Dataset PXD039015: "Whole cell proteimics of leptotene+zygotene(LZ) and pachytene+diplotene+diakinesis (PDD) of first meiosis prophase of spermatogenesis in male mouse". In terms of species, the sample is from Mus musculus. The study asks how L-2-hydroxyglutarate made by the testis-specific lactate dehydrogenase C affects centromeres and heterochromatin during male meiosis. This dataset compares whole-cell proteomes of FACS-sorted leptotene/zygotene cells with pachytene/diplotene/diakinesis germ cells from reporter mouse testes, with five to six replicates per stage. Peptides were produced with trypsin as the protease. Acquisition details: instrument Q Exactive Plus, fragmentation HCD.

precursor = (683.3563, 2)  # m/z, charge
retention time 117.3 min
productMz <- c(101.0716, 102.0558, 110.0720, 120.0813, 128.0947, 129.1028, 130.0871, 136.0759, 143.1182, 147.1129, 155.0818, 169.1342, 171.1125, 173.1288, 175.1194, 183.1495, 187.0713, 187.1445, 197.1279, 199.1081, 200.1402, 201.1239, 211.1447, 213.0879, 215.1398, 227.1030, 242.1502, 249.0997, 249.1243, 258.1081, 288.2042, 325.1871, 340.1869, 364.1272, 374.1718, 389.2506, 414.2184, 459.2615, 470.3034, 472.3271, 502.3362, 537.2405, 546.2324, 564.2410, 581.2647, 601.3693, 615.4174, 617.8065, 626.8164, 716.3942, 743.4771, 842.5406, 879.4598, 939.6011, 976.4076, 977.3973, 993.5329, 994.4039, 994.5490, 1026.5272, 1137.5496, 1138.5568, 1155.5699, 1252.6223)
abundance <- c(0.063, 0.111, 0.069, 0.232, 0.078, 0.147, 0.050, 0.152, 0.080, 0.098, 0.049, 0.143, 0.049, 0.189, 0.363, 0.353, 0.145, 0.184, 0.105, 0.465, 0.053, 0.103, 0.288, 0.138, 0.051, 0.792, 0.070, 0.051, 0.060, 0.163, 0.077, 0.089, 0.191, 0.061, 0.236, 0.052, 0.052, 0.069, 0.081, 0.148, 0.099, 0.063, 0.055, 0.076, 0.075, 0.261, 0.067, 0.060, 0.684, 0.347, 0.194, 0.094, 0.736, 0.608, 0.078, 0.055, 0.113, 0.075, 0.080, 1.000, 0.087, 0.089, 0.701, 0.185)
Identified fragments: {"Imm-E": 102.0558, "Imm-F": 120.0813, "Imm-Y": 136.0759, "y1": 175.1194, "a2": 183.1495, "PE-CO internal": 199.1081, "b2": 211.1447, "PE internal": 227.1030, "y2": 288.2042, "b3": 340.1869, "PEF internal": 374.1718, "y4": 472.3271, "y5": 601.3693, "y10-H2O^2": 617.8065, "y10^2": 626.8164, "y6": 716.3942, "y7": 879.4598, "y8": 1026.5272, "y9": 1155.5699, "y10": 1252.6223}
First choice: LPEFYDEALLR
Estimated confidence: firm, 99%
Other possibilities: none found
Chemical formula: C64H96N14O19
Monoisotopic mass: 1364.6976 Da
Precursor mass error: +0.3 ppm
Backbone bonds with an ion: 9 of 10
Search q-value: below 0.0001
Protein's organism: Mus musculus
Residues the ladder does not order: A8-L9
Likely also present: QHDLSPDSNLPVQLLTIR [z=3] - y3 389.2506, y4 502.3362, y5 615.4174, y6 743.4771, y8 939.6011